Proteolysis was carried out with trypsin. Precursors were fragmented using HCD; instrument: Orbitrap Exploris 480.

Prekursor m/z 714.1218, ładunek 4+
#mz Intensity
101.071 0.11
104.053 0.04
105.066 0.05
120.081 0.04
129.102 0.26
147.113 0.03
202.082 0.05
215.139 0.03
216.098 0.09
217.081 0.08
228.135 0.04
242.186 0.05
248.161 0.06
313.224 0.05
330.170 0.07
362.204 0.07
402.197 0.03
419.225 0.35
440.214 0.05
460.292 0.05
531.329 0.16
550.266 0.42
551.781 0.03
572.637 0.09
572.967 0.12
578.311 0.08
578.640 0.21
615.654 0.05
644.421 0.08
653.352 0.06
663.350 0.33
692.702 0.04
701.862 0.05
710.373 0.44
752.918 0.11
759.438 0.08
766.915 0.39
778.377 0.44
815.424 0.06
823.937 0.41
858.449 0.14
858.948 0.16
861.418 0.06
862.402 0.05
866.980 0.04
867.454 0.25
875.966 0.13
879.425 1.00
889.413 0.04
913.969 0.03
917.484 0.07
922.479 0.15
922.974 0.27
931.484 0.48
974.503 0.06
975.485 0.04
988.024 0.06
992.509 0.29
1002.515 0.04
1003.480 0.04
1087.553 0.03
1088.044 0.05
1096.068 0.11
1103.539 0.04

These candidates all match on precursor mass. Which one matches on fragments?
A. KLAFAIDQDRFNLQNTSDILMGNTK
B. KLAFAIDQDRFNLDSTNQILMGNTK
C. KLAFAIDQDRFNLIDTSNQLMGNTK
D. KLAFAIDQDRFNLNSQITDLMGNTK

D; KLAFAIDQDRFNLNSQITDLMGNTK. Tally of matched b and y ions: 17 for A, 18 for B, 18 for C and 25 for D.

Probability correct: 99%
Annotated peaks:
ion	m/z
y8	879.43
b16++	931.48
b12++	710.37
y7	778.38
y5	550.27
b14++	823.94
b13++	766.92
y4	419.23
y6	663.35
y9	992.51
b16-NH3++	922.97
y1-H2O	129.10
b15++	867.45
b15+++	578.64
b5	531.33
b15-H2O++ isotope	858.95
b16-H2O++	922.48
b15-H2O++	858.45
Q immonium	101.07
b19++	1096.07
SQ internal	216.10
b7	759.44
TD internal	217.08
y3	362.20
y9-H2O	974.50
y8-H2O	861.42
b17++	988.02
y2	248.16
b11++	653.35
b14-NH3++	815.42
y8++	440.21
b3	313.22
y8-NH3	862.40
b12-NH3++	701.86
NS internal	202.08
b4	460.29
b2	242.19
NL internal	228.14
y9-NH3	975.49
b18+++	692.70
y10-NH3	1103.54
M immonium	104.05
F immonium	120.08
y10-H2O++	551.78
b19-NH3++	1087.55
y1	147.11
IT internal	215.14
y4-NH3	402.20